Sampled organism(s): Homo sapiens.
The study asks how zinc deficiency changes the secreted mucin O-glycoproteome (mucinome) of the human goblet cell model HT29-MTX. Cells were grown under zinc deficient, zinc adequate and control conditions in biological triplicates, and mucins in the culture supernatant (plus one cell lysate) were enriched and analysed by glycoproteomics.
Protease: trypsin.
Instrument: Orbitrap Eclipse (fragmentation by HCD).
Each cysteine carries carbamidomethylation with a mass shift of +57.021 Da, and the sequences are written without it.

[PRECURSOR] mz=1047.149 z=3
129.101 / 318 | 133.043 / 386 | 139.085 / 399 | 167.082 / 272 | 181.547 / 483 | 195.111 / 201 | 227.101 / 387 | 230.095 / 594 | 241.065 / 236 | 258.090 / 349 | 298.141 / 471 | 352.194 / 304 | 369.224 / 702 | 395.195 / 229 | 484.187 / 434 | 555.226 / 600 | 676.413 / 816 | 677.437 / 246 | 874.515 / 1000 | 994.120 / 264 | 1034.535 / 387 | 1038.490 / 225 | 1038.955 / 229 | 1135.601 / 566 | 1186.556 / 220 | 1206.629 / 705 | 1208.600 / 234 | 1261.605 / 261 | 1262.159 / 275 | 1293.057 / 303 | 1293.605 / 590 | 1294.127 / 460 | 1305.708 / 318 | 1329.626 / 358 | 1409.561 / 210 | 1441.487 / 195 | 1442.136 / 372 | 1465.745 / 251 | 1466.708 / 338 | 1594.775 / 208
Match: CPPEAPIFDEDKM(+15.99)QCVATCPTPPLPPR (prob. 90%)
Modifications: oxidation on M13; Elemental formula: C135H211N35O43S4; Monoisotopic mass: 3138.4283 Da; Intensity explained: 57%; Backbone bonds with an ion: 11 of 26; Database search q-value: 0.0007; Protein match: Mucin-5AC (MUC5AC, P98088)
Assignments: 874.515 [y(8)], 676.413 [y(6)], 1206.629 [y(11)], 369.224 [y(3)], 555.226 [b(5)], 230.095 [a(2)], 1135.601 [y(10)], 298.141 [PEA internal], 484.187 [b(4)], 227.101 [PE internal], 1034.535 [y(9)], 133.043 [a(1)], 258.090 [b(2)], 1305.708 [y(12)], 352.194 [y(3)-NH3], 1465.745 [y(13)], 395.195 [PPEA internal], 195.111 [PP internal]